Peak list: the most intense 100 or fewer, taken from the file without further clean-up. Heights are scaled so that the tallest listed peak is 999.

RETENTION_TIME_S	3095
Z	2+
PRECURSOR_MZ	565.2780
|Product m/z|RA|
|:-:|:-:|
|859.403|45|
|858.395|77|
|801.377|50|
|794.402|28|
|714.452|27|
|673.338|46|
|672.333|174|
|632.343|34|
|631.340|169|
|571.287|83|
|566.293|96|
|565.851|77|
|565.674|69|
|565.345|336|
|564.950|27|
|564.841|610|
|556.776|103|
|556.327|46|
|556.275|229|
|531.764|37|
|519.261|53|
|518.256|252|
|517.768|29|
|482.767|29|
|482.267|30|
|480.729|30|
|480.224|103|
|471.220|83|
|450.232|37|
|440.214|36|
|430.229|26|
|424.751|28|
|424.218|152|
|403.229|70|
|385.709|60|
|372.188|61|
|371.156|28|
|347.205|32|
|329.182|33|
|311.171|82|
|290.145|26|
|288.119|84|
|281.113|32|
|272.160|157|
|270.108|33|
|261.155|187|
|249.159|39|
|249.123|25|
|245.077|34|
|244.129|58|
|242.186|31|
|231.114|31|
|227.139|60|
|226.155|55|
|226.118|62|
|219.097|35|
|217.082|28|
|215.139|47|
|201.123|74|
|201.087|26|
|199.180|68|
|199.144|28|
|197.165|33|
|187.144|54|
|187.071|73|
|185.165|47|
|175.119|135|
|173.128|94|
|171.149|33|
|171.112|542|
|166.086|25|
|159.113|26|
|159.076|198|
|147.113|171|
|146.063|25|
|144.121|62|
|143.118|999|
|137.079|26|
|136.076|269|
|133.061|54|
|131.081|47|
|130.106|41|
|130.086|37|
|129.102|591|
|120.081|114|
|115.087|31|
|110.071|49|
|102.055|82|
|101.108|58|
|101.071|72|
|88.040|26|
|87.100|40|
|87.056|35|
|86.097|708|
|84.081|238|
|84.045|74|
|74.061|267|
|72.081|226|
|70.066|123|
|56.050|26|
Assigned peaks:
y1 +K	147.113
y2 +N	261.155
y3 +Y	424.218
y4 +F	571.287
y5 +T	672.333
y6 +E	801.377
y7 +G	858.395
y8++ +T	480.224
b2 +GL	171.112
b3 +T	272.160
b4 +G	329.182
y1-H2O	129.102
y1-NH3	130.086
y2-NH3	244.129
y8-H2O++	471.220
b4-H2O	311.171
b5-H2O	440.214
a2	143.118
prec-H2O++	556.275
int TG-CO	131.081
int TG	159.076
int GE	187.071
int LT-CO	187.144
int LT	215.139
int TF-H2O	231.114
int TF	249.123
int TGE-H2O	270.108
int TGE	288.119
T immonium	74.061
E-H2O immonium	84.045
K-NH3 immonium	84.081
L/I immonium	86.097
N immonium	87.056
K immonium	101.108
E immonium	102.055
F immonium	120.081
Y immonium	136.076
L/I immonium iso1	87.100
y1-H2O iso1	130.106
Y immonium iso1	137.079
a2 iso1	144.121
y8++ iso1	480.729
prec-H2O++ iso1	556.776
y5 iso1	673.338
y7 iso1	859.403
Best candidate: GLTGETFYNK (almost certain)
Mods: none | Molecular formula: C51H76N12O17 | Error: -3.3 ppm | From protein: RRM domain-containing protein (CNAG_06716, J9VG46) | Protein's organism: Cryptococcus neoformans | Observed mass: 1128.541 Da

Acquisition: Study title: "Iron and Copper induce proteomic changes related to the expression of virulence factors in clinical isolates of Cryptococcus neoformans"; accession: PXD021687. The sample was obtained from Cryptococcus neoformans VNI. Sample conditions: strain: clinical isolate 2807 (VNI); material: cytoplasmic protein extract of yeast cells; medium: minimal medium. The digesting enzyme was trypsin. Instrument of acquisition: Q Exactive HF.